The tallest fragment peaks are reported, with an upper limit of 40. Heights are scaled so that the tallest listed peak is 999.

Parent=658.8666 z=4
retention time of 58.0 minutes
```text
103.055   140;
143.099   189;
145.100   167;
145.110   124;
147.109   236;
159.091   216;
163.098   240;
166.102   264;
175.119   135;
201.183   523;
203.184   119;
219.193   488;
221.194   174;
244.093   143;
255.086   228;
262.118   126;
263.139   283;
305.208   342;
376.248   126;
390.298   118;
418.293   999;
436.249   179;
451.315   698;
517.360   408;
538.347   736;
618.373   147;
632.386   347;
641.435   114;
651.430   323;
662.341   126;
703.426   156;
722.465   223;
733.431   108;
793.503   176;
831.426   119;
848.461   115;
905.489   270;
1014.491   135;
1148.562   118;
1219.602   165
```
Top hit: (itraq8)-IVDTN(deam)GAGDAFVGGFLAALSK(itraq8) (0.99)
Chemical formula: C105[13C]14H190N28[15N]2O36 | Calculated mass: 2631.4369 Da | Mass error: +0.1 ppm | Share of listed intensity explained: 55% | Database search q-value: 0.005 | Neutral mass: 2631.437 Da
Assignments:
- 244.09: internal N(deam)GA
- 262.12: internal GGF
- 305.21: cleaved tag
- 390.30: a1
- 418.29: b1
- 451.32: y1
- 517.36: b2
- 538.35: y2
- 632.39: b3
- 651.43: y3
- 722.47: y4
- 733.43: b4
- 793.50: y5
- 831.43: b5-NH3
- 848.46: b5
- 905.49: b6
- 1148.56: b9
- 1219.60: b10

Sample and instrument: The sample derives from Prorocentrum donghaiense. The study asks how temperature changes the proteome of the marine dinoflagellate Prorocentrum donghaiense. Cultures were acclimated semi-continuously at 19, 22, 25 and 28 °C, and two biological replicates per temperature were combined in one iTRAQ 8-plex set that was fractionated before LC-MS/MS. The sample: material: cells; medium: K medium in filtered seawater (30 psu); itraq mix: 19, 22, 25 and 28 °C, two biological replicates each. Proteolysis: trypsin. Mass spectrometer: Q Exactive. Fragmentation method: HCD.